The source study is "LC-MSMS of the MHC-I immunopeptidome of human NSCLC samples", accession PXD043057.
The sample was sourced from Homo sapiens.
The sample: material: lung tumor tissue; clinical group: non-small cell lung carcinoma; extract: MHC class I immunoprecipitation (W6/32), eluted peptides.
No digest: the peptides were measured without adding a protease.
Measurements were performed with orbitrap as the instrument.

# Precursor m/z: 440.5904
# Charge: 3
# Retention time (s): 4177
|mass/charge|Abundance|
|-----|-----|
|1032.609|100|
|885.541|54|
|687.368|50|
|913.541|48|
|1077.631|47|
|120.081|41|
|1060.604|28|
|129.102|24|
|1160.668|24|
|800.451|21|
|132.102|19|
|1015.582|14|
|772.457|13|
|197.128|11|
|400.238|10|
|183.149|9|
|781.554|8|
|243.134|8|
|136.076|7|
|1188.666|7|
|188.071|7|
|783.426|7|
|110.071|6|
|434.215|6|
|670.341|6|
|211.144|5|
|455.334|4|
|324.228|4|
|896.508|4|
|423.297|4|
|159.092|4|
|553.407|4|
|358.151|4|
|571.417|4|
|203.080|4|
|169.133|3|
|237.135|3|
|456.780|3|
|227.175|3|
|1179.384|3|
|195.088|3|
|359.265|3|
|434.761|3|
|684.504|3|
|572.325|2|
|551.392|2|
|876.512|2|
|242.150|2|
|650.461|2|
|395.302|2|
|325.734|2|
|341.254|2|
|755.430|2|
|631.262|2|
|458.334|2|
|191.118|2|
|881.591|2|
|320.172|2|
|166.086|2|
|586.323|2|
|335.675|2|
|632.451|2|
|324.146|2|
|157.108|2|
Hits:
1. RYNPRILFQL: near certain
Chemical formula: C62H98N18O14
Mass error: -1.2 ppm
Bonds covered: 7 of 9
From protein: WASH complex subunit 5 (WASHC5, Q12768)
Location: 404-413
Taxon: Homo sapiens
Assigned peaks: 132.102 y1, 320.172 b2, 434.215 b3, 687.368 b5, 800.451 b6, 913.541 b7, 1060.604 b8, 1188.666 b9, 242.150 y2-H2O, 243.134 y2-NH3, 670.341 b5-NH3, 335.675 b5-NH3^2, 783.426 b6-NH3, 896.508 b7-NH3, 586.323 b9-NH3^2, 772.457 a6, 885.541 a7, 1032.609 a8, 1160.668 a9, 120.081 imm. F, 136.076 imm. Y